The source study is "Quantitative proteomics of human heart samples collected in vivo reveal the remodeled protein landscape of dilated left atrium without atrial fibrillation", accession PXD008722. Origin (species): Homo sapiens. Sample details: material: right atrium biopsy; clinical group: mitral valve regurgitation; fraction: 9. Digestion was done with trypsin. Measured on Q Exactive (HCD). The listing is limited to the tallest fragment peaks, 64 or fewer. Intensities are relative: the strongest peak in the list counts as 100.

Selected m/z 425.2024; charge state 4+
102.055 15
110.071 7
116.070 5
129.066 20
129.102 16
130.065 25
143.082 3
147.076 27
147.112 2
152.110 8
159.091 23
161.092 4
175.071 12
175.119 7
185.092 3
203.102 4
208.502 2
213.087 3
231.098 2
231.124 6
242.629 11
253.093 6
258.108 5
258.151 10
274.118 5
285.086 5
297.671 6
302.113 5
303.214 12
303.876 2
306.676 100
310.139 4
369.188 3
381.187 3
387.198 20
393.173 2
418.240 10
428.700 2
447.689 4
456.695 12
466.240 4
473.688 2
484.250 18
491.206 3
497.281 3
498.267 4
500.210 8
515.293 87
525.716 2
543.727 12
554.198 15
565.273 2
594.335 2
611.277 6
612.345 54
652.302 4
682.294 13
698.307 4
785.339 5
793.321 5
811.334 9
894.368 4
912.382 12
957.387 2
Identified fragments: 147.112 -> y_1 +K | 303.214 -> y_2 +R | 152.110 -> y_2++ | 418.240 -> y_3 +D | 515.293 -> y_4 +P | 258.151 -> y_4++ | 612.345 -> y_5 +P | 306.676 -> y_5++ | 175.071 -> b_2 +SS | 785.339 -> b_7 | 393.173 -> b_7++ | 543.727 -> b_9++ +WD | 129.102 -> y_1-H2O | 497.281 -> y_4-H2O | 498.267 -> y_4-NH3 | 594.335 -> y_5-H2O | 297.671 -> y_5-H2O++ | 258.108 -> b_3-H2O | 652.302 -> b_6-H2O | 147.076 -> a_2 | 185.092 -> int(DP-CO) | 203.102 -> int(TE-CO) | 213.087 -> int(DP) | 231.098 -> int(TE) | 253.093 -> int(HD) | 274.118 -> int(DW-CO) | 302.113 -> int(DW) | 310.139 -> int(DPP) | 369.188 -> int(PDR) | 381.187 -> int(KHD) | 466.240 -> int(PPDR) | 554.198 -> int(HDWD) | 102.055 -> imm. E | 110.071 -> imm. H | 159.091 -> imm. W
Sequence: SSTEKHDWDPPDRK
Certainty: high
Modifications: none
Chemical formula: C72H108N22O26
Precursor error: -0.0 ppm
Explained intensity: 69%
Cleavages seen: 7 of 13
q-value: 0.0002
Organism: Homo sapiens
Residues whose order the peaks leave open: T3-D7, W8-D9